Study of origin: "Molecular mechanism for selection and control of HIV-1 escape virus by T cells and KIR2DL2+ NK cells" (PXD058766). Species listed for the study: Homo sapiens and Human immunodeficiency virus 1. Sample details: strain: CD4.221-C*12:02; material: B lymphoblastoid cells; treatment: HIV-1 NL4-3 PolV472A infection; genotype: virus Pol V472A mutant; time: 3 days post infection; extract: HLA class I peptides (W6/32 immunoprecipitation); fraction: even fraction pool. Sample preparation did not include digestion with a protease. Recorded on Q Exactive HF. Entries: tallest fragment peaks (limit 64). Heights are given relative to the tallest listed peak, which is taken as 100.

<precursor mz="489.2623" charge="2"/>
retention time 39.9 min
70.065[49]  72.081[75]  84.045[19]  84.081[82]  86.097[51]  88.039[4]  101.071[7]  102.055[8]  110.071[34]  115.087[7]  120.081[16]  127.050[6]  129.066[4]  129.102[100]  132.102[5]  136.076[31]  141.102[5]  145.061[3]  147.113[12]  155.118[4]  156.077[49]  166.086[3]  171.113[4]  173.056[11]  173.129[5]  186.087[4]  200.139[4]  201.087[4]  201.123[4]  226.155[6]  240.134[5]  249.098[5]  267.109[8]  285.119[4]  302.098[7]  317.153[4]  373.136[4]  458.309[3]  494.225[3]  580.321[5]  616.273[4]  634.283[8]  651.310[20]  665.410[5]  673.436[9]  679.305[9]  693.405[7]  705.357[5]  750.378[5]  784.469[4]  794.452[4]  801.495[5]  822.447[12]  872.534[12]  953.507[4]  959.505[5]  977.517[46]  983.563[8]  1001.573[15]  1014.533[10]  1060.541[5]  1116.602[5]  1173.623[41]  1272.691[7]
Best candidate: (pyro)-QAARVAIEH 90%
PTMs: cyclisation to pyroglutamate on the N-terminus
Formula: C42H68N14O13
Explained intensity: 36%
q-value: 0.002
Species: Homo sapiens
Residues the ladder does not order: Q1-A6
Fragment assignments:
72.081 → immonium V
84.045 → a1+
86.097 → immonium L/I
101.071 → immonium Q
102.055 → immonium E
110.071 → immonium H
156.077 → y1+
267.109 → y2-H2O+
285.119 → y2+
580.321 → b6+
665.410 → a7+
693.405 → b7+
794.452 → a8+
822.447 → b8+
977.517 → precursor+
Looks chimeric with: GQKDSYVGDEAQSKRGIL (4+, m/z 488.50): y1+ 132.102, b2+ 186.087, y4+ 458.309, y6+ 673.436, b6+ 679.305, y7+ 801.495, y8+ 872.534, y9+ 1001.573, y10+ 1116.602, y11+ 1173.623, y12+ 1272.691